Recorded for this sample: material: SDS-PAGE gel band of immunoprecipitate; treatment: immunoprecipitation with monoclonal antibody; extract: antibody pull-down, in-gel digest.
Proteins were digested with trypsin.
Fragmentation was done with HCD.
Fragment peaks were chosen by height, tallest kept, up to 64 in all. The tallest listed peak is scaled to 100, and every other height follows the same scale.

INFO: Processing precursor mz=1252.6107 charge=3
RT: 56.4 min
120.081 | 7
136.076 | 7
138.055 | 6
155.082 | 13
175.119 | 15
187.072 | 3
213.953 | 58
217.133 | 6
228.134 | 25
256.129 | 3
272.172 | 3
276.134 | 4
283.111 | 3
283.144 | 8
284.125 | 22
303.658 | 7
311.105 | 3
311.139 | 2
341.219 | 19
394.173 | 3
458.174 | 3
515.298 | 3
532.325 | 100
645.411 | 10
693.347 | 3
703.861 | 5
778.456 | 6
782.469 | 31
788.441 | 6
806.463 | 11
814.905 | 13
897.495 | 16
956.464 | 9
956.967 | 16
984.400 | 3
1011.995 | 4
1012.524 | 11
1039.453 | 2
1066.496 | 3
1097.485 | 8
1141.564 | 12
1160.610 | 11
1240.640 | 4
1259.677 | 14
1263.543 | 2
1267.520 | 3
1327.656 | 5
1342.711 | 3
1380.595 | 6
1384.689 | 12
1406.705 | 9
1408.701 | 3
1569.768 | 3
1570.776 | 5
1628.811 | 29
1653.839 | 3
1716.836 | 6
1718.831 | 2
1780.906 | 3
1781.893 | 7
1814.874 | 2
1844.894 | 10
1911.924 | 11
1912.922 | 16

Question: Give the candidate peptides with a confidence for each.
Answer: LNLLQSHPQEVM[Oxidation]YFQPGEPFGSVEDDHIPFLR
Posterior probability: 99%

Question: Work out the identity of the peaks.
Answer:
- y1 +R, 175.12
- y4 +PFL, 532.33
- y5 +I, 645.41
- y6 +H, 782.47
- y7 +D, 897.50
- y8 +D, 1012.52
- y9 +E, 1141.56
- y10 +V, 1240.64
- y11 +S, 1327.66
- y12 +G, 1384.69
- y14 +PF, 1628.81
- y14^2+, 814.91
- y16 +GE, 1814.87
- y17 +P, 1911.92
- y17^2+, 956.46
- b2 +LN, 228.13
- b3 +L, 341.22
- b10, 1160.61
- b11 +V, 1259.68
- b12 +M[Oxidation], 1406.71
- b12^2+, 703.86
- b13 +Y, 1569.77
- b14 +F, 1716.84
- b15 +Q, 1844.89
- y4-NH3, 515.30
- b7-H2O, 788.44
- b12-CH4SO, 1342.71
- b15-CH4SO, 1780.91
- internal PG, 155.08
- internal GE, 187.07
- internal FQ, 276.13
- internal M[Oxidation]Y-CO, 283.11
- internal YF-CO, 283.14
- internal PGE, 284.13
- internal M[Oxidation]Y, 311.11
- internal YF, 311.14
- internal M[Oxidation]YF, 458.17
- F immonium, 120.08
- Y immonium, 136.08
- y17^2+ M+1, 956.97
- y17 M+1, 1912.92

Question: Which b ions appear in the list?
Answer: b2, b3, b10, b11, b12, b13, b14 and b15.

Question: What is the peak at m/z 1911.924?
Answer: Ion y17 is the peak at m/z 1911.924: the last 17 residues (PGEPFGSVEDDHIPFLR), charge 1+.

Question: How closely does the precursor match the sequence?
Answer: The error is +0.3 ppm relative to the theoretical m/z of 1252.6103.

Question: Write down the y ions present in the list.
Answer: y1, y4, y5, y6, y7, y8, y9, y10, y11, y12, y14, y16 and y17.